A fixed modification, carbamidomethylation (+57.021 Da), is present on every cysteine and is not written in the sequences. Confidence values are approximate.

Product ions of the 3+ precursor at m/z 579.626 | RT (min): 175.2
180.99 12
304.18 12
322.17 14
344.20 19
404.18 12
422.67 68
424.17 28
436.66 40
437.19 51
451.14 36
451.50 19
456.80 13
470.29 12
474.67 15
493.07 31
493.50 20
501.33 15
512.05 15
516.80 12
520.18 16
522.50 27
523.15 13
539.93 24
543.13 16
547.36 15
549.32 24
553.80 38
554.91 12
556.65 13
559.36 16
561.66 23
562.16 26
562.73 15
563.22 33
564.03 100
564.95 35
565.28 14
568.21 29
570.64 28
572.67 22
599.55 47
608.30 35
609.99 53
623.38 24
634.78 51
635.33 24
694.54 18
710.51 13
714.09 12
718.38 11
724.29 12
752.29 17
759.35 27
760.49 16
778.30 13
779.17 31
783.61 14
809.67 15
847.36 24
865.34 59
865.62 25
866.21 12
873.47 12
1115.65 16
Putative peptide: M[+15.9949]QQLQNIIETAFER
Assignment confidence: good, 90%
Mods: oxidation on M1
Monoisotopic mass: 1735.8563 Da
Intensity explained: 27%
Bond coverage: 8 of 13
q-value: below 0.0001
Precursor neutral mass: 1735.856 Da
Interpreted peaks:
180.99 12 ?
304.18 12 y2
322.17 14 ?
344.20 19 ?
404.18 12 b3
422.67 68 ?
424.17 28 ?
436.66 40 ?
437.19 51 b7++
451.14 36 y3
451.50 19 ?
456.80 13 ?
470.29 12 ?
474.67 15 ?
493.07 31 b8++
493.50 20 ?
501.33 15 ?
512.05 15 ?
516.80 12 ?
520.18 16 ?
522.50 27 ?
523.15 13 ?
539.93 24 ?
543.13 16 ?
547.36 15 ?
549.32 24 ?
553.80 38 ?
554.91 12 ?
556.65 13 ?
559.36 16 ?
561.66 23 ?
562.16 26 ?
562.73 15 ?
563.22 33 ?
564.03 100 ?
564.95 35 ?
565.28 14 ?
568.21 29 ?
570.64 28 ?
572.67 22 ?
599.55 47 b10-H2O++
608.30 35 b10++
609.99 53 ?
623.38 24 y5
634.78 51 b11-H2O++
635.33 24 ?
694.54 18 ?
710.51 13 ?
714.09 12 ?
718.38 11 ?
724.29 12 ?
752.29 17 y6
759.35 27 b6
760.49 16 b6 M+1
778.30 13 ?
779.17 31 ?
783.61 14 ?
809.67 15 ?
847.36 24 ?
865.34 59 y7
865.62 25 ?
866.21 12 ?
873.47 12 ?
1115.65 16 ?

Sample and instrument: Sample from Escherichia coli. Sample conditions: material: cells. Digest: trypsin. Instrument used: LTQ Orbitrap Elite. Fragments were measured at unit resolution, so match them within 0.5 m/z.